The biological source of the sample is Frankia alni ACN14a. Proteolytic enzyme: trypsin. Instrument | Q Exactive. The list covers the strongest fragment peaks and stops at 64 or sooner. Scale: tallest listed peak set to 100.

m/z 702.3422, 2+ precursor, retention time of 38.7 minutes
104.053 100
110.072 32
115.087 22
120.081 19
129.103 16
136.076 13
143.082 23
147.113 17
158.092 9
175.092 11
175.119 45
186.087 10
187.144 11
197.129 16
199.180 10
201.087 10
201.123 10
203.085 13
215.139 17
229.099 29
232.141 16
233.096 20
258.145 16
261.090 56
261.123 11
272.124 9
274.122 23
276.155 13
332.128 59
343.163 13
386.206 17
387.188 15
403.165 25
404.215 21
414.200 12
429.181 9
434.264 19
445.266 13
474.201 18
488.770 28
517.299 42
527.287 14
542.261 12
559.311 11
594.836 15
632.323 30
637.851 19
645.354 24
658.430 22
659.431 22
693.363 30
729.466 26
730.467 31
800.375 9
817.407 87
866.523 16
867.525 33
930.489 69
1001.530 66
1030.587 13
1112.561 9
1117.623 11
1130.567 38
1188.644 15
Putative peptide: AAMEALNADLQEK
ID confidence: 99%
Close rivals: -
Intensity explained: 58%
Cleavages seen: 10 of 12
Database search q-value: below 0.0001
Precursor neutral mass: 1402.670 Da
Residues the ladder does not order: N7-A8
Ions assigned: 104.053 [imm M]; 115.087 [a2]; 129.103 [y1-H2O]; 143.082 [b2]; 147.113 [y1]; 158.092 [int. NA-CO]; 175.092 [int. AM-CO]; 186.087 [int. NA]; 201.087 [int. EA]; 203.085 [int. AM]; 233.096 [int. ME-CO]; 258.145 [y2-H2O]; 261.090 [int. ME]; 274.122 [b3]; 276.155 [y2]; 332.128 [int. AME]; 386.206 [y3-H2O]; 387.188 [y3-NH3]; 403.165 [b4]; 404.215 [y3]; 414.200 [int. LNAD]; 474.201 [b5]; 517.299 [y4]; 632.323 [y5]; 800.375 [y7-NH3]; 817.407 [y7]; 930.489 [y8]; 1001.530 [y9]; 1112.561 [y10-H2O]; 1130.567 [y10]